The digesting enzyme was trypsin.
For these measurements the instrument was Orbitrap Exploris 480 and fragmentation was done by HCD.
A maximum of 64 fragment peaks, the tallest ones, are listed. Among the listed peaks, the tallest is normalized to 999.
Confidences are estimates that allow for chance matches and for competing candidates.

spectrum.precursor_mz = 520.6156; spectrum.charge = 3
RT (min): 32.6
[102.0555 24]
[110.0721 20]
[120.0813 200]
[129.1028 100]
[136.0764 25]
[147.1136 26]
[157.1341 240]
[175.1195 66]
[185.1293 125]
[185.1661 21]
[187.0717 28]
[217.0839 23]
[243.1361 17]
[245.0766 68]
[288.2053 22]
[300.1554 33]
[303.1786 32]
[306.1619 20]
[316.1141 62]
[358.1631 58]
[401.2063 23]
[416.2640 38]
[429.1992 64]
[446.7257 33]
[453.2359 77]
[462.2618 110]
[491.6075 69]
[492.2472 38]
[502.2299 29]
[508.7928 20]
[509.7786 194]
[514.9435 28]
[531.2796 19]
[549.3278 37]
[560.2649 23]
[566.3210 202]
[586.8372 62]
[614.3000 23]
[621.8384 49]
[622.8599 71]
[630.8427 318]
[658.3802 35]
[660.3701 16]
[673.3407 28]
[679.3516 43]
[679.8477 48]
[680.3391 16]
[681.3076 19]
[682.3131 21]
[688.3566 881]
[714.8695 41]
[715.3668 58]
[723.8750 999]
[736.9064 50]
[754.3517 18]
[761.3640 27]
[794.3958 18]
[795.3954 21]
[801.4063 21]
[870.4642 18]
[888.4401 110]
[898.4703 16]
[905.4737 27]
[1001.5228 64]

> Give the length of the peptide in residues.
13 residues long.

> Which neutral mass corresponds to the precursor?
1558.825 Da; that is (m/z − 1.00728) times 3.

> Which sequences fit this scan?
IADEIISQIDRMR
Estimated confidence: almost certain
Also possible: -

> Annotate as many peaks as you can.
723.8750 y(12)++; 688.3566 y(11)++; 630.8427 y(10)++; 157.1341 a(2)+; 566.3210 y(9)++; 509.7786 y(8)++; 185.1293 b(2)+; 462.2618 y(3)+; 888.4401 y(7)-NH3+; 453.2359 y(7)++; 245.0766 int(DE); 175.1195 y(1)+; 429.1992 b(4)+; 1001.5228 y(8)-NH3+; 316.1141 int(ADE); 715.3668 y(12)-NH3++; 358.1631 int(DEI); 621.8384 y(10)-H2O++; 679.8477 y(11)-NH3++; 679.3516 y(11)-H2O++; 714.8695 y(12)-H2O++; 300.1554 b(3)+; 187.0717 int(AD); 514.9435 parent-NH3+++; 905.4737 y(7)+; 102.0555 immonium E; 401.2063 y(6)-NH3++; 217.0839 int(DE-CO); 560.2649 y(4)-NH3+; 801.4063 y(6)-NH3+; 306.1619 y(2)+; 870.4642 b(8)+; 243.1361 int(EI)

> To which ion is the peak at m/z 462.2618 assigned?
m/z: 462.2618 | Ion: y(3)+ | Description: the last 3 residues (RMR), charge 1+

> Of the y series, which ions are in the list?
y1, y2, y3, y7, y8, y9, y10, y11 and y12.

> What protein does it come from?
Sensory box protein (DVU_2590, Q728L3, Nitratidesulfovibrio vulgaris), residues 212 to 224.